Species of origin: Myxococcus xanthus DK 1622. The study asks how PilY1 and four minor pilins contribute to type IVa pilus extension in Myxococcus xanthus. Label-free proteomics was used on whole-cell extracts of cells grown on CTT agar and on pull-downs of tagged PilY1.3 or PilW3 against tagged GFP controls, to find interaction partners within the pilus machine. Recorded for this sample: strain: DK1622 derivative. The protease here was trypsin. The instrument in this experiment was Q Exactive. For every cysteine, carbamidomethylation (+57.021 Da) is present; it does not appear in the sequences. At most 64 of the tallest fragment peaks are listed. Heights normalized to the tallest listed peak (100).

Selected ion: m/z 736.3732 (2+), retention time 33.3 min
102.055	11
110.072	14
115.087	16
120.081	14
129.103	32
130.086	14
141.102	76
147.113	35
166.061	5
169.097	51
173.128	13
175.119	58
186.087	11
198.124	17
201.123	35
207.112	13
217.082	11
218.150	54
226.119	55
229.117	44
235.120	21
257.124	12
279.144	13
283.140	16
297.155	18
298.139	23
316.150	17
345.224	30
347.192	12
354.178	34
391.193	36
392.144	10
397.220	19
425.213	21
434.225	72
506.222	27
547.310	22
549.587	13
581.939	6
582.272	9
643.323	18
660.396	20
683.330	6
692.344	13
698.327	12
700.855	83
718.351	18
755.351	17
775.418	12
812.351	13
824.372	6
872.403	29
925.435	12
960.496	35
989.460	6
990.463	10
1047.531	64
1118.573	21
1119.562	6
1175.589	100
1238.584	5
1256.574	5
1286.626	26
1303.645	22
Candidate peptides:
1. APQGASGQDLISEAK, probability 99%
Formula: C61H102N18O24
Monoisotopic mass: 1470.7314 Da
Error: +0.3 ppm
Matched intensity: 72%
Protein match: Transcription-repair-coupling factor (mfd, O52236)
Residues: 1173-1187
Protein's organism: Myxococcus xanthus
Stretches of unproven order: G7-Q8
Fragment annotation:
102.055	11 (Imm-E)
110.072	14 (n/a)
115.087	16 (n/a)
120.081	14 (n/a)
129.103	32 (y1-H2O)
130.086	14 (y1-NH3)
141.102	76 (a2)
147.113	35 (y1)
166.061	5 (n/a)
169.097	51 (b2)
173.128	13 (n/a)
175.119	58 (n/a)
186.087	11 (internal QG)
198.124	17 (internal PQ-CO)
201.123	35 (y2-NH3)
207.112	13 (n/a)
217.082	11 (internal SE)
218.150	54 (y2)
226.119	55 (internal PQ)
229.117	44 (internal DL)
235.120	21 (n/a)
257.124	12 (internal QGA)
279.144	13 (b3-H2O)
283.140	16 (internal PQG)
297.155	18 (b3)
298.139	23 (n/a)
316.150	17 (n/a)
345.224	30 (n/a)
347.192	12 (y3)
354.178	34 (b4)
391.193	36 (n/a)
392.144	10 (n/a)
397.220	19 (a5)
425.213	21 (b5)
434.225	72 (y4)
506.222	27 (n/a)
547.310	22 (y5)
549.587	13 (n/a)
581.939	6 (n/a)
582.272	9 (n/a)
643.323	18 (y13-H2O²⁺)
660.396	20 (y6)
683.330	6 (n/a)
692.344	13 (y14-NH3²⁺)
698.327	12 (n/a)
700.855	83 (y14²⁺)
718.351	18 (n/a)
755.351	17 (n/a)
775.418	12 (y7)
812.351	13 (b9)
824.372	6 (n/a)
872.403	29 (n/a)
925.435	12 (b10)
960.496	35 (y9)
989.460	6 (n/a)
990.463	10 (n/a)
1047.531	64 (y10)
1118.573	21 (y11)
1119.562	6 (n/a)
1175.589	100 (y12)
1238.584	5 (n/a)
1256.574	5 (n/a)
1286.626	26 (y13-NH3)
1303.645	22 (y13)